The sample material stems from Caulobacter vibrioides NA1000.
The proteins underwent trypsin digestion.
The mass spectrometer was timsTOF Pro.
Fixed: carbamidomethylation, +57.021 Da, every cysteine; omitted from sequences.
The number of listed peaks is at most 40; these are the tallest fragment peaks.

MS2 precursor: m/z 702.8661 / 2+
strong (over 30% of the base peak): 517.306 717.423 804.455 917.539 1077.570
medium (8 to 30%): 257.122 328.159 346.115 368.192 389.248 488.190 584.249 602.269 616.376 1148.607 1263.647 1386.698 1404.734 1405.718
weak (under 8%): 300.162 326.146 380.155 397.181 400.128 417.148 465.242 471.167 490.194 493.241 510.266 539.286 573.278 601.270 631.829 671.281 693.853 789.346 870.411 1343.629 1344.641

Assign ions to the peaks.
389.248	y3 +TLR
517.306	y4 +Q
616.376	y5 +V
717.423	y6 +T
804.455	y7 +S
917.539	y8 +L
1077.570	y9 +C
539.286	y9++
1148.607	y10 +A
631.829	y11++ +N
257.122	b3 +AAN
328.159	b4 +A
488.190	b5 +C
601.270	b6 +L
789.346	b8 +ST
471.167	b5-NH3
584.249	b6-NH3
671.281	b7-NH3
870.411	b9-H2O
573.278	a6
693.853	prec-H2O++
346.115	NAC internal

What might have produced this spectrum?
AANACLSTVQTLR
ID confidence: very strong, 99%
Other contenders: none

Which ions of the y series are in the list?
y3, y4, y5, y6, y7, y8, y9, y10 and y11.